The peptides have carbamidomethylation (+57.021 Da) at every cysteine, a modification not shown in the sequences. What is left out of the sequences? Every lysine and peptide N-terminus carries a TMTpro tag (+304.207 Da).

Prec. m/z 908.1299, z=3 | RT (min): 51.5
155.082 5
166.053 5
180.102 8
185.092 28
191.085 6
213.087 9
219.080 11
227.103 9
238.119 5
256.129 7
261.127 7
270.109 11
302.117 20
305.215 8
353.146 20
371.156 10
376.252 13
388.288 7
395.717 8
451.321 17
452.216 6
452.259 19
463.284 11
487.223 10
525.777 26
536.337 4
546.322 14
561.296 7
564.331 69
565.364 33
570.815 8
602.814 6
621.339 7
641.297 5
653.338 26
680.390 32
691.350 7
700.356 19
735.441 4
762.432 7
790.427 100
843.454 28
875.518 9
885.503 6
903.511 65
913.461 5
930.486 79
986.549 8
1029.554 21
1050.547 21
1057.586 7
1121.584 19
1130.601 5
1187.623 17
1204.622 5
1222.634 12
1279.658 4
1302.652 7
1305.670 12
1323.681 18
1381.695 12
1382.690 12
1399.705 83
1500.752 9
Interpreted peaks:
mz,ion
451.321,y1+ +K
565.364,y2+ +N
680.390,y3+ +D
843.454,y4+ +Y
930.486,y5+ +S
1029.554,y6+ +V
1130.601,y7+ +T
1187.623,y8+ +G
1302.652,y9+ +D
1399.705,y10+ +P
700.356,y10++
1500.752,y11+ +T
376.252,b1+ +A
463.284,b2+ +S
564.331,b3+ +T
790.427,b5+ +PE
903.511,b6+ +I
1050.547,b7+ +M[Oxidation]
1121.584,b8+ +A
1222.634,b9+ +T
1323.681,b10+ +T
913.461,y5-NH3+
1381.695,y10-H2O+
691.350,y10-H2O++
546.322,b3-H2O+
885.503,b6-H2O+
986.549,b7-CH4SO+
1057.586,b8-CH4SO+
1204.622,b9-H2O+
1305.670,b10-H2O+
536.337,a3+
762.432,a5+
875.518,a6+
185.092,PD-CO internal
191.085,M[Oxidation]A-CO internal
213.087,PD internal
219.080,M[Oxidation]A internal
227.103,PE internal
261.127,IM[Oxidation] internal
270.109,PDG internal
371.156,TPDG internal
487.223,PEIM[Oxidation] internal
305.215,intact tag
1382.690,y10-H2O+ iso1
Best match: ASTPEIM[Oxidation]ATTPDGTVSYDNK
Posterior probability: 0.99
Modified residues: oxidation on M7; Molecular formula: C104[13C]14H190N24[15N]4O42S; Precursor error: +0.5 ppm; Intensity explained: 82%; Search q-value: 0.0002; From protein: Protein furry homolog (Fry, E9Q8I9); Taxon: Mus musculus; Order not shown by the fragments: P4-E5

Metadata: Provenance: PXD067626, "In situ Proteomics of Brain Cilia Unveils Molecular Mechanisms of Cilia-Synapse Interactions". This sample is of Mus musculus origin. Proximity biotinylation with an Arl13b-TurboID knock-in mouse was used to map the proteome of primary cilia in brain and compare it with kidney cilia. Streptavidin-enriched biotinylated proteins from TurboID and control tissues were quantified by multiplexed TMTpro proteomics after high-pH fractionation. Sample conditions: extract: streptavidin-enriched biotinylated proteins; fraction: fraction 5. The sample was digested using trypsin. Acquired with HCD fragmentation.